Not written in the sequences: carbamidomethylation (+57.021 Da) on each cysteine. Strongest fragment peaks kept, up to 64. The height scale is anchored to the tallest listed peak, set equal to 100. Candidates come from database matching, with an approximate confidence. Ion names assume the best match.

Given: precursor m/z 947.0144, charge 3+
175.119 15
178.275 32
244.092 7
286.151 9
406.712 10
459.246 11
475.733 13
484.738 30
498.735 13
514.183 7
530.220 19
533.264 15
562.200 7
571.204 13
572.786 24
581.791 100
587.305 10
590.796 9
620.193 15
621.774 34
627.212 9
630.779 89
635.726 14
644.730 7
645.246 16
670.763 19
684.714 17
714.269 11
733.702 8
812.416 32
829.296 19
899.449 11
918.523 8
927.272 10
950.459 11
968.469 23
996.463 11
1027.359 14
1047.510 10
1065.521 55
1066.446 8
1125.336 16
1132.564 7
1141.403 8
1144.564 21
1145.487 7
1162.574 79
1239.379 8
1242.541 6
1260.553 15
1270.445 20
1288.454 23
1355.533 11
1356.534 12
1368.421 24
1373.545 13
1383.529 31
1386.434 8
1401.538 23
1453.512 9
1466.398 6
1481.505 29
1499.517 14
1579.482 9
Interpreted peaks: {"175.12": "y1", "244.09": "int EN", "286.15": "b2", "406.71": "y6²⁺", "459.25": "y3", "484.74": "y8-H3PO4²⁺", "530.22": "b4", "533.26": "y9-H3PO4²⁺", "581.79": "y10-H3PO4²⁺", "587.31": "y4", "620.19": "b10-H3PO4²⁺", "621.77": "y10-H2O²⁺", "630.78": "y10²⁺", "645.25": "b5", "684.71": "b11-H3PO4²⁺", "714.27": "b6-H3PO4", "733.70": "b11²⁺", "812.42": "y6", "829.30": "b7-H3PO4", "899.45": "y7", "927.27": "b7", "968.47": "y8-H3PO4", "1065.52": "y9-H3PO4", "1066.45": "y8", "1125.34": "b9-H3PO4", "1145.49": "y9-H2O", "1162.57": "y10-H3PO4", "1239.38": "b10-H3PO4", "1242.54": "y10-H2O", "1260.55": "y10", "1368.42": "b11-H3PO4", "1466.40": "b11", "1481.51": "b12-H3PO4", "1579.48": "b12"}
Ranked matches: {"REEDDS[Phospho]DS[Phospho]ENELPPS[Phospho]SPQQHFR": 0.80, "REEDDS[Phospho]DS[Phospho]ENELPPSS[Phospho]PQQHFR": 0.15}
Precursor neutral mass: 2838.021 Da

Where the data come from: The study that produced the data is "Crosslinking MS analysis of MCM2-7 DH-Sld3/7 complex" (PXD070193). Organism(s): Saccharomyces cerevisiae. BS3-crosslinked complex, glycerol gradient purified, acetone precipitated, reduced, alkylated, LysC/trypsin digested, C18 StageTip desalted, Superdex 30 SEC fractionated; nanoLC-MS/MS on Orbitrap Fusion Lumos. Sample conditions: run type: fraction series; material: purified MCM2-7 double hexamer-Sld3/Sld7 protein complex; treatment: BS3 crosslinking; dose: 5 mM BS3; extract: tryptic peptides, size exclusion enriched crosslinked peptides; fraction: SEC fraction 10. The proteins had been digested by trypsin. Source instrument: Orbitrap Fusion Lumos.